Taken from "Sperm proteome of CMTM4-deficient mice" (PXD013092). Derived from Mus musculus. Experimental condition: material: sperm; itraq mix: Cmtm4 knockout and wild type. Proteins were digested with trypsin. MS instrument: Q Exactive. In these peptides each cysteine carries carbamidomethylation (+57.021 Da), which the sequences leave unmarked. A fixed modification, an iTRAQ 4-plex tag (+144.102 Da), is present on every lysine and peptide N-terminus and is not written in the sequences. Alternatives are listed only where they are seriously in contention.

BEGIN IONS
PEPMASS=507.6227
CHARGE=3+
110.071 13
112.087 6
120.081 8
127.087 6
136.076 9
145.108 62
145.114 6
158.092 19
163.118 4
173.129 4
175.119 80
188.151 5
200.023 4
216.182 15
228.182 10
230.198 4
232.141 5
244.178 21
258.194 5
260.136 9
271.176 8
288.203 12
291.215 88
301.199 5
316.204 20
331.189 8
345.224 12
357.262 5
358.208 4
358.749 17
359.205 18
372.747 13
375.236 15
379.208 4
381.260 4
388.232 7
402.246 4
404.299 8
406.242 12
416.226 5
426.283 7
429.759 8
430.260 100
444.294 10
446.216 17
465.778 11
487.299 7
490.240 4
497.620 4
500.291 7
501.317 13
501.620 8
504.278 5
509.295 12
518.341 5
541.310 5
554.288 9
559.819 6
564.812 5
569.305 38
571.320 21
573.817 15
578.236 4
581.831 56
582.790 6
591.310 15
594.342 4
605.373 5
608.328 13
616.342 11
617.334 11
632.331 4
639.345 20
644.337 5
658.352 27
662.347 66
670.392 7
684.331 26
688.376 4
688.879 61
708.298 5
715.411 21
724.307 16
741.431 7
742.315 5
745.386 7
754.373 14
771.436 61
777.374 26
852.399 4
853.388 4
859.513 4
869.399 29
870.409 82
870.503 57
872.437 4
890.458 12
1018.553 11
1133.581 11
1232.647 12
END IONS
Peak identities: 430.26 -> b5++, 175.12 -> y1, 662.35 -> y6, 145.11 -> cleaved tag, 581.83 -> y9++, 777.37 -> y7, 244.18 -> b1, 316.20 -> b3++, 639.35 -> y10++, 158.09 -> y1-NH3, 359.21 -> b2, 591.31 -> y5, 216.18 -> a1, 375.24 -> y3, 573.82 -> b8++, 608.33 -> b9-H2O++, 501.32 -> int(DKL), 372.75 -> b4++, 509.30 -> b7++, 890.46 -> y8, 288.20 -> y2, 617.33 -> b9++, 465.78 -> b6++, 616.34 -> int(DKLD), 271.18 -> y2-NH3, 501.62 -> prec-H2O+++, 500.29 -> b7-H2O++, 112.09 -> immonium R-NH3, 564.81 -> b8-H2O++, 644.34 -> y6-H2O, 504.28 -> y4, 859.51 -> b5, 358.21 -> y3-NH3
Candidate: VDKLDASESLR (prob. 99%)
Elemental formula: C59[13C]6H113N17[15N]2O22 | Monoisotopic mass: 1519.8450 Da | Precursor error: +0.9 ppm | Intensity explained: 44% | Cleavages seen: 10 of 10 | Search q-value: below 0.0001 | Stretches of unproven order: none